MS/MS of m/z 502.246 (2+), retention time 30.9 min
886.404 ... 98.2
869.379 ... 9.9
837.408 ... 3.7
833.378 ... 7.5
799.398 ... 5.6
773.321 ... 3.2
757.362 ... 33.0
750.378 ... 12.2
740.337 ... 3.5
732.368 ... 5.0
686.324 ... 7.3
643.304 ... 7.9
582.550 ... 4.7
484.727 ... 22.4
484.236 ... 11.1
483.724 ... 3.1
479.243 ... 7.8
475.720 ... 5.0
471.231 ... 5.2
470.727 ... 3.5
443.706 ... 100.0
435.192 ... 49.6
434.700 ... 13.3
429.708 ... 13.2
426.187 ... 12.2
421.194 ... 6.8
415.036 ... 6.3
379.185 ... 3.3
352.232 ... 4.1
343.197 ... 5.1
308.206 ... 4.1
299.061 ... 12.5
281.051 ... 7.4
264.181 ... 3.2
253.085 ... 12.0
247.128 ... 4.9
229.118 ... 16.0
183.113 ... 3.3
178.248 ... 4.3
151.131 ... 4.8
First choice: GLYHTNAEV, 99%
Mods: none; Formula: C44H66N12O15; Calculated monoisotopic mass: 1002.4771 Da; Explained intensity: 64%; Cleavages seen: 5 of 8
Annotation:
886.404 ... 98.2 = b8
869.379 ... 9.9 = b8-NH3
837.408 ... 3.7 = unassigned
833.378 ... 7.5 = y7
799.398 ... 5.6 = unassigned
773.321 ... 3.2 = unassigned
757.362 ... 33.0 = b7
750.378 ... 12.2 = unassigned
740.337 ... 3.5 = b7-NH3
732.368 ... 5.0 = unassigned
686.324 ... 7.3 = b6
643.304 ... 7.9 = unassigned
582.550 ... 4.7 = unassigned
484.727 ... 22.4 = unassigned
484.236 ... 11.1 = unassigned
483.724 ... 3.1 = unassigned
479.243 ... 7.8 = unassigned
475.720 ... 5.0 = unassigned
471.231 ... 5.2 = b4
470.727 ... 3.5 = unassigned
443.706 ... 100.0 = b8^2
435.192 ... 49.6 = b8-NH3^2
434.700 ... 13.3 = b8-H2O^2
429.708 ... 13.2 = unassigned
426.187 ... 12.2 = unassigned
421.194 ... 6.8 = unassigned
415.036 ... 6.3 = unassigned
379.185 ... 3.3 = b7^2
352.232 ... 4.1 = unassigned
343.197 ... 5.1 = unassigned
308.206 ... 4.1 = unassigned
299.061 ... 12.5 = unassigned
281.051 ... 7.4 = unassigned
264.181 ... 3.2 = unassigned
253.085 ... 12.0 = unassigned
247.128 ... 4.9 = y2
229.118 ... 16.0 = y2-H2O
183.113 ... 3.3 = unassigned
178.248 ... 4.3 = unassigned
151.131 ... 4.8 = unassigned

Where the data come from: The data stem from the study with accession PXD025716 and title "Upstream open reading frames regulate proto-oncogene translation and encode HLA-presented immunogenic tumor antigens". The sample derives from Homo sapiens. HLA class I immunoaffinity purification with pan-HLA antibody W6/32 from CD34-enriched progenitor cells; peptides separated on 25 cm PepMap nano-LC column, 90 min gradient, Orbitrap Fusion Lumos, data-dependent top-speed CID, m/z 400–650. Experimental condition: material: CD34-enriched hematopoietic progenitor cells from mobilized blood; clinical group: benign (no hematological malignancy); extract: HLA class I peptides (W6/32 immunoaffinity); method: nano-LC-MS/MS, Orbitrap Fusion Lumos, CID, positive. Keep in mind that nobody digested this sample with a protease before measuring it. The peptide ions were fragmented by CID.